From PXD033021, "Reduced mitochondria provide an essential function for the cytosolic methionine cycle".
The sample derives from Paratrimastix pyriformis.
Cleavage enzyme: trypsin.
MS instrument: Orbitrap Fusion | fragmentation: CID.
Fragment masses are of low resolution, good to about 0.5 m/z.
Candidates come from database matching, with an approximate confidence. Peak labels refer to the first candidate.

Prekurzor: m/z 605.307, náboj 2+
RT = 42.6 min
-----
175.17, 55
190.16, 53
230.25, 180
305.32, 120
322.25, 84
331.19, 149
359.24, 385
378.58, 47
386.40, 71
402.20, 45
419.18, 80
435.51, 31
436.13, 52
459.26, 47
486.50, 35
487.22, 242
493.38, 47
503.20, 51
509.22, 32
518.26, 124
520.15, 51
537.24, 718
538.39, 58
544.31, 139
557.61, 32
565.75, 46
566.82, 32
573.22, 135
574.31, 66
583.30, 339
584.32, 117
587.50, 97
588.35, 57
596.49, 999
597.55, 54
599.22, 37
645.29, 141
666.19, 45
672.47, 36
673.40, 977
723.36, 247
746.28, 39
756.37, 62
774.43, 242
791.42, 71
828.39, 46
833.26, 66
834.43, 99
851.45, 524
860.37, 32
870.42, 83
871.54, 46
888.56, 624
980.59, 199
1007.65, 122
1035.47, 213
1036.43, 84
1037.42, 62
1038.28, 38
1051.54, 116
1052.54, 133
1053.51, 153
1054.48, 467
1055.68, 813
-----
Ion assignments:
| m/z | ion |
|---|---|
| 175.17 | y1 +R |
| 322.25 | y2 +F |
| 436.13 | y3 +N |
| 537.24 | y4 +T |
| 723.36 | y6 +GE |
| 851.45 | y7 +Q |
| 359.24 | b1 +[TMT6plex]-E |
| 487.22 | b2 +Q |
| 544.31 | b3 +G |
| 673.40 | b4 +E |
| 774.43 | b5 +T |
| 888.56 | b6 +N |
| 1035.47 | b7 +F |
| 419.18 | y3-NH3 |
| 834.43 | y7-NH3 |
| 756.37 | b5-H2O |
| 870.42 | b6-H2O |
| 331.19 | a1 |
| 459.26 | a2 |
| 596.49 | prec-H2O 2+ |
| 538.39 | y4 isotope |
| 1036.43 | b7 isotope |
Potential peptides:
1) [TMT6plex]-EQGETNFR: almost certain
Theoretical neutral mass: 1208.5989 Da | Cleavages seen: 7 of 7 | Species: Paratrimastix pyriformis | Observed mass: 1208.599 Da | Order not fixed by the main ion series: none